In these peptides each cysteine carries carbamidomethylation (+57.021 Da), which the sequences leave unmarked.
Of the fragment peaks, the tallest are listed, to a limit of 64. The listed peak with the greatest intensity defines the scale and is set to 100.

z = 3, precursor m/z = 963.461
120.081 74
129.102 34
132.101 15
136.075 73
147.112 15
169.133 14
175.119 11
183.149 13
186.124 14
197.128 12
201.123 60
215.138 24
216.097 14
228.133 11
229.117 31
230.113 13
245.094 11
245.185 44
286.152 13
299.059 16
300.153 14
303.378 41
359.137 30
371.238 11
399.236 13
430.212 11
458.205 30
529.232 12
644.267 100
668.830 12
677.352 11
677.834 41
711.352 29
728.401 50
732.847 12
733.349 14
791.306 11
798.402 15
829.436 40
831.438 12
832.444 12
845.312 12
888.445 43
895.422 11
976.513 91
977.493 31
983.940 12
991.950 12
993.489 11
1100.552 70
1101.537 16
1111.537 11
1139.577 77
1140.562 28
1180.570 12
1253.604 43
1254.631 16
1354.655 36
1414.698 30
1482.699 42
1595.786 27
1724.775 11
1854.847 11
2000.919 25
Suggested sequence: TLRDIETFYNTQIEEM(ox)PM(ox)NVADLI (confidence 0.99)
Calculated monoisotopic mass: 2887.3620 Da | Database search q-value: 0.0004 | Observed mass: 2887.361 Da | Order taken from the database: T1-L2, D4-E6, E14-M16, P17-D22
Explained peaks: 132.101 = y1+; 245.185 = y2+; 888.445 = y8+; 215.138 = b2+; 371.238 = b3+; 186.124 = b3++; 728.401 = b6+; 829.436 = b7+; 976.513 = b8+; 1139.577 = b9+; 1253.604 = b10+; 1354.655 = b11+; 677.834 = b11++; 1482.699 = b12+; 1595.786 = b13+; 798.402 = b13++; 2000.919 = b16+; 197.128 = b2-H2O+; 668.830 = b11-H2O++; 732.847 = b12-H2O++; 733.349 = b12-NH3++; 991.950 = b16-H2O++; 201.123 = internal DI-CO; 216.097 = internal NT; 229.117 = internal DI; 230.113 = internal TQ; 245.094 = internal M(ox)P; 300.153 = internal ADL; 359.137 = internal PM(ox)N; 458.205 = internal PM(ox)NV; 644.267 = internal PM(ox)NVAD; 120.081 = Imm-F; 136.075 = Imm-Y

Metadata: Enzyme: trypsin. The data were collected using HCD fragmentation.